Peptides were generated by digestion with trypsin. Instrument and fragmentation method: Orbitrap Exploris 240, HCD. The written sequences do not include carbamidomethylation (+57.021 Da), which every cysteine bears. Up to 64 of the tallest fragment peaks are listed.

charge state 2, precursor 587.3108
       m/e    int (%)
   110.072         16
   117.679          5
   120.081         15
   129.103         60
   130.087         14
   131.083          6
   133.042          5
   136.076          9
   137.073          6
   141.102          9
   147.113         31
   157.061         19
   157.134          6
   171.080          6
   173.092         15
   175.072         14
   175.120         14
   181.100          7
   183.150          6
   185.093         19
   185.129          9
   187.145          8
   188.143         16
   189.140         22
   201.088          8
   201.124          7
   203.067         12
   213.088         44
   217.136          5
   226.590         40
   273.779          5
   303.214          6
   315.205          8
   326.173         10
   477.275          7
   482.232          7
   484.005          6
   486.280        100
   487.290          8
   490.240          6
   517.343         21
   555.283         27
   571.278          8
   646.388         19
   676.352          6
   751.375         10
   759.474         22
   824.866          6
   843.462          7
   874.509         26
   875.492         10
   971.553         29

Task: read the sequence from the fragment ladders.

Precursor: m/z 587.3108; charge: 2+; neutral mass: 1172.607 Da.

Start at 19.018 (water plus a proton) and follow the y series from the C-terminus:
y1 147.113: +128.095 = K
y2 303.214: +156.101 = R
y4 517.343: +214.129 = possibly L/I + T (order not shown)
y5 646.388: +129.045 = E
y6 759.474: +113.086 = L/I
y7 874.509: +115.035 = D
y8 971.553: +97.044 = P
The whole peptide (MH+) lies 202.06 above the last y ion, matching possibly A + M, or D + S (order not shown)

Together the steps give (202.06 Da)PDLE(214.129 Da)RK, with each open stretch written as its mass. Mass does not tell L from I, so L stands for either.

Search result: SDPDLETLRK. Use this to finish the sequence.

- SD: calculated 202.059, observed 202.06
- TL: calculated 214.132, observed 214.129
The whole peptide comes to 1172.604 Da, against 1172.607 measured.

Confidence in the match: very strong, 99%
Matched peaks: 129.103 [y1-H2O], 130.087 [y1-NH3], 147.113 [y1], 175.072 [a2], 203.067 [b2], 303.214 [y2], 326.173 [internal PDL], 477.275 [y8-H2O^2], 486.280 [y8^2], 517.343 [y4], 646.388 [y5], 759.474 [y6], 874.509 [y7], 971.553 [y8]